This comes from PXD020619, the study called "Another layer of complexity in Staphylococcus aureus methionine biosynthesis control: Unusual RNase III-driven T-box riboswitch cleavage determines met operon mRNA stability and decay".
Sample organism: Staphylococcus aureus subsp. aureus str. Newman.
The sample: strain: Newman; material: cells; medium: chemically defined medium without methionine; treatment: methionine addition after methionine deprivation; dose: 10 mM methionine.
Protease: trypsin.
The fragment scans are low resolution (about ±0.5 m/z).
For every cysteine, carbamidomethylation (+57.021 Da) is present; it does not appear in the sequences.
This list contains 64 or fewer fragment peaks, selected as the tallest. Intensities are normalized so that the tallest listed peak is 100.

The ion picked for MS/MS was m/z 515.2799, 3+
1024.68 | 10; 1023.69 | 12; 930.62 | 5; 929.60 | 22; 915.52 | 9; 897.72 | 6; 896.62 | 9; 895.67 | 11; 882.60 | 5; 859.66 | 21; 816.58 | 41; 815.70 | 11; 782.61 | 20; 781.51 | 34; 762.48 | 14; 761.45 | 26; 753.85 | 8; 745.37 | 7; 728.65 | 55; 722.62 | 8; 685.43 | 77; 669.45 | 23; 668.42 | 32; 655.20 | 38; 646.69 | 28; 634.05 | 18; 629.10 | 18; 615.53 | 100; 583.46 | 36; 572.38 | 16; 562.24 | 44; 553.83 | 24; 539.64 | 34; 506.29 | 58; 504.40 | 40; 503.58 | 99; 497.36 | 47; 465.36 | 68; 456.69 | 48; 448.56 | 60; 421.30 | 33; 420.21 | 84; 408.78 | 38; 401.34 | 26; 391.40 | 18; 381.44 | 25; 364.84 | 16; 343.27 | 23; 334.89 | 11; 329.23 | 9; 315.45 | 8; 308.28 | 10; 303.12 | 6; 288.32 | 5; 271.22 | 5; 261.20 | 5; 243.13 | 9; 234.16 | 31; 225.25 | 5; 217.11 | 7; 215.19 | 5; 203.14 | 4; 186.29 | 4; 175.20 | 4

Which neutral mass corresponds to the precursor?
Computed: 1542.818 Da. Method: (m/z − 1.00728) × 3.

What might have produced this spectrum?
DRAENVMIVDLLR
Posterior probability: 99%

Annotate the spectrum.
y1 175.20; y2-NH3 271.22; y2 288.32; y5++ 308.28; a3 315.45; b3 or b6++ 343.27; y6++ 364.84; y3 401.34; b7++ 408.78; b8++ 465.36; b10++ 572.38; y5 615.53; b11++ 629.10; b6 or b12++ 685.43; y6 728.65; b7 816.58; y7 859.66; b8 929.60; b8 isotope 930.62

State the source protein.
Anthranilate/para-aminobenzoate synthase component I (pabB, A0A0H3K7H3), residues 230 to 242.